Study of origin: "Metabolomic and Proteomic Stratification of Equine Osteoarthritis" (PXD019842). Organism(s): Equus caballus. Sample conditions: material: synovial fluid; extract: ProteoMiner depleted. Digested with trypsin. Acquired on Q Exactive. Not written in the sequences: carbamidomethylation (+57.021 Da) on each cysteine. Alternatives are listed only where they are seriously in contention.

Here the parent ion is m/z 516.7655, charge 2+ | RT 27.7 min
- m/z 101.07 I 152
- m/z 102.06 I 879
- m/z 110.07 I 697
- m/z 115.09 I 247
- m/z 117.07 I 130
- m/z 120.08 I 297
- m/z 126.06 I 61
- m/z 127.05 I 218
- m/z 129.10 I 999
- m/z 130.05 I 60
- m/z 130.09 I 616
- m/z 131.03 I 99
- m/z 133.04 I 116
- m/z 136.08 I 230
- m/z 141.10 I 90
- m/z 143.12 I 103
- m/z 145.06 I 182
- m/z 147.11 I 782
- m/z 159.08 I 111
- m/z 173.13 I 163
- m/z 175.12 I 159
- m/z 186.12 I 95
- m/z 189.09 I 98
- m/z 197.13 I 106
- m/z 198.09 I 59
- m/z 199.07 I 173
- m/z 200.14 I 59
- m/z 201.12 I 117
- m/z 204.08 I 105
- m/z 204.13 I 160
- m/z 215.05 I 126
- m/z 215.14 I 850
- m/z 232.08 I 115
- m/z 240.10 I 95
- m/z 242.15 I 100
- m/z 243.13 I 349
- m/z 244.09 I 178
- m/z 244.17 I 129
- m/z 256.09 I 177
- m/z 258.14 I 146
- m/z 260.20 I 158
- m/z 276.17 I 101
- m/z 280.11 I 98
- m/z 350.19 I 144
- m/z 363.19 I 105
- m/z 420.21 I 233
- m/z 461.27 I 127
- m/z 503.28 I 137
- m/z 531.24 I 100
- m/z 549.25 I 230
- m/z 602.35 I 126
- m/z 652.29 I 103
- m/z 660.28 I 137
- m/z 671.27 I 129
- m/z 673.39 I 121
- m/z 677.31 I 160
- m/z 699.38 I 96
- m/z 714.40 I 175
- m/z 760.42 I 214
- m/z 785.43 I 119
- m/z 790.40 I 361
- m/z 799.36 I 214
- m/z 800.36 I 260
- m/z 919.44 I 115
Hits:
1) LELQEGSEK (prob. 99%)
Monoisotopic mass: 1031.5135 Da | Precursor error: +2.8 ppm | Matched intensity: 46% | Bonds covered: 7 of 8 | Source protein: Docking protein 2 (DOK2, F6WCN4) | Organism: Equus caballus | Observed mass: 1031.516 Da | Residues the ladder does not order: S7-E8
Fragment ions: imm(Q) (101.07) | imm(E) (102.06) | y1-H2O (129.10) | y1-NH3 (130.09) | y1 (147.11) | a2 (215.14) | b2 (243.13) | y2-H2O (258.14) | y3 (363.19) | y4 (420.21) | y5-H2O (531.24) | y5 (549.25) | y6-NH3 (660.28) | y6 (677.31) | y7 (790.40) | y8 (919.44)